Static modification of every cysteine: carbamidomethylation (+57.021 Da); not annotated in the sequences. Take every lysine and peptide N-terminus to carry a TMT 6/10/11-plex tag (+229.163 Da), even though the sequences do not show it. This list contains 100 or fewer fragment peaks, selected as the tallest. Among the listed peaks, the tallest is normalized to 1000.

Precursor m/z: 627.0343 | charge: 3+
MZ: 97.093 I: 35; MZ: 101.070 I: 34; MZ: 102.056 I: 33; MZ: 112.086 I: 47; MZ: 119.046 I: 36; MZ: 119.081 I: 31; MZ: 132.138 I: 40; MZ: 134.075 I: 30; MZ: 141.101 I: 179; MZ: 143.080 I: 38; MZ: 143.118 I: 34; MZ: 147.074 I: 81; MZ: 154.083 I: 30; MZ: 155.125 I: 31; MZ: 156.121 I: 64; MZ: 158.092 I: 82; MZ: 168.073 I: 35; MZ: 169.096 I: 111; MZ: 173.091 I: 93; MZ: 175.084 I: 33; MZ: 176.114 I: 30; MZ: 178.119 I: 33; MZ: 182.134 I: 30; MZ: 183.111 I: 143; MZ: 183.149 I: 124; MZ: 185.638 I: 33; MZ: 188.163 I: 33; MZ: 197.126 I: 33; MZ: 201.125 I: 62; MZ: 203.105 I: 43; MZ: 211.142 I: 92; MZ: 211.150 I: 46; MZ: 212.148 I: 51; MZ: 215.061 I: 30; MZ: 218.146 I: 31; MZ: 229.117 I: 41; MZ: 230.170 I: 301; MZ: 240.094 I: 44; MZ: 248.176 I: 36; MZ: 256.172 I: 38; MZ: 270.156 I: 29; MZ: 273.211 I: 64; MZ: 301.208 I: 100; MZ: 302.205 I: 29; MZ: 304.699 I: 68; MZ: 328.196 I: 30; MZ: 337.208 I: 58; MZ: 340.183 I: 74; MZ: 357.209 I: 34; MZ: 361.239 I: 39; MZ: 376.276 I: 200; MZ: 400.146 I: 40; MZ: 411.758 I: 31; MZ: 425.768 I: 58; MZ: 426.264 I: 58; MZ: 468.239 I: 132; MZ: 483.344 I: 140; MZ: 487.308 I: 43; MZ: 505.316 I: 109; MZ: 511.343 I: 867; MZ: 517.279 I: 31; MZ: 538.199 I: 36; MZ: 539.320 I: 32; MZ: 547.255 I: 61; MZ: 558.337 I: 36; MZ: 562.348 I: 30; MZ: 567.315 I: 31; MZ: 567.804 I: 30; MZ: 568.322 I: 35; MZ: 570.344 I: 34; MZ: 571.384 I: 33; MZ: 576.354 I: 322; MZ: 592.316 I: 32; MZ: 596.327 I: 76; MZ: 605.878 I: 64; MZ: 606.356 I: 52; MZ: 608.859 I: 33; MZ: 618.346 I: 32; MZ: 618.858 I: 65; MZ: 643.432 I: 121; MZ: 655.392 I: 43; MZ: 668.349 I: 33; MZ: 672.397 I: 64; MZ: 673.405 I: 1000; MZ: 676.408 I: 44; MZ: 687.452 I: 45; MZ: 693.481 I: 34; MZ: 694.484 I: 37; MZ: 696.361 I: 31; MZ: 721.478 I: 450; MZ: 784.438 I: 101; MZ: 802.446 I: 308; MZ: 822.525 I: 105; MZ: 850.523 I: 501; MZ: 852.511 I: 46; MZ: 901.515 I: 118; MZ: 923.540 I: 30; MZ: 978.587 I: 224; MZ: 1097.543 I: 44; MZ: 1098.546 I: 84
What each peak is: 376.28 = y1; 505.32 = y2; 576.35 = y3; 673.41 = y4; 337.21 = y4++; 802.45 = y5; 901.52 = y6; 301.21 = b1; 511.34 = b3; 721.48 = b5; 850.52 = b6; 978.59 = b7; 487.31 = y2-H2O; 558.34 = y3-H2O; 655.39 = y4-H2O; 328.20 = y4-H2O++; 784.44 = y5-H2O; 273.21 = a1; 483.34 = a3; 693.48 = a5; 822.53 = a6; 141.10 = int PA-CO; 169.10 = int PA; 183.15 = int PI-CO; 201.13 = int VE-CO; 211.14 = int PI; 229.12 = int VE; 340.18 = int PLE; 567.32 = int PLEQV; 101.07 = imm. Q; 102.06 = imm. E; 230.17 = tag ion
Potential peptides: {"APIPLEQVEPAEK": "secure"}
Molecular formula: C80[13C]8H145N17[15N]2O25
Calculated monoisotopic mass: 1878.0868 Da
Backbone bonds with an ion: 10 of 12
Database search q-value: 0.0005
Observed mass: 1878.081 Da
Stretches of unproven order: P2-I3, P4-L5

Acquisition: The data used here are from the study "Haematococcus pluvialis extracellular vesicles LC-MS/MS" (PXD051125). EVs isolated from culture medium; proteins extracted with an exosome protein kit, reduced with DTT, alkylated with iodoacetamide, trypsin digested, C18 desalted, TMT labelled, HPLC fractionated, LC-MS/MS, MaxQuant. Sample details: organism: Haematococcus pluvialis; material: extracellular vesicles from culture medium; treatment: high light (350 µmol/m2/s) and sodium acetate (45 mM) stress; extract: exosome protein extraction kit, tryptic peptides; method: TMT labelling, HPLC fractionation, LC-MS/MS. The proteins underwent trypsin digestion.